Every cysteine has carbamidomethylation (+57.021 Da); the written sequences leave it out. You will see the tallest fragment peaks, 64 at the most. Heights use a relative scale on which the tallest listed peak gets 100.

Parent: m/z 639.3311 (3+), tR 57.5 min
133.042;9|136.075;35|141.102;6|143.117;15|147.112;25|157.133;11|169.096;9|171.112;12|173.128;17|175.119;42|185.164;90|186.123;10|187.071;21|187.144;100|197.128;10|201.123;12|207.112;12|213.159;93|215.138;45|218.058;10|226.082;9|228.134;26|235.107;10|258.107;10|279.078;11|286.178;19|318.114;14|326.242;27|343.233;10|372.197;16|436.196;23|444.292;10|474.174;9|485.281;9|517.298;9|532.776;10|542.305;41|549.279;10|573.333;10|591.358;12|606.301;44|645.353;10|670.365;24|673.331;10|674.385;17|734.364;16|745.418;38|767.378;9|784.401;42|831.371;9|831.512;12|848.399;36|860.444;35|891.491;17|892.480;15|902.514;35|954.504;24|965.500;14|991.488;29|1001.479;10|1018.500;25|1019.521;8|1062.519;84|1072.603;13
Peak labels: 175.12 y1 | 436.20 y3 | 549.28 y4 | 606.30 y5 | 734.36 y6 | 848.40 y7 | 1018.50 y9 | 213.16 b2 | 326.24 b3 | 372.20 y3-CH4SO | 485.28 y4-CH4SO | 542.31 y5-CH4SO | 670.37 y6-CH4SO | 784.40 y7-CH4SO | 831.37 y7-NH3 | 954.50 y9-CH4SO | 1001.48 y9-NH3 | 185.16 a2 | 133.04 Imm-C(cam)
Call: IVIVGCGAQGLNQGLNM[+15.9949]R
ID confidence: very high, 99%
Monoisotopic mass: 1914.9768 Da | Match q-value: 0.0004 | Organism: Phaeocystis antarctica | Observed mass: 1914.971 Da | Order taken from the database: I1-V2, V4-Q9, G10-L11, N16-M17

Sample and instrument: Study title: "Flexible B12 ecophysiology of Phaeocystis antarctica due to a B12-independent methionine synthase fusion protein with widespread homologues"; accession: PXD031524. This sample is of Phaeocystis antarctica origin. The peptides come from proteins digested with trypsin. The peptides were measured on Q Exactive.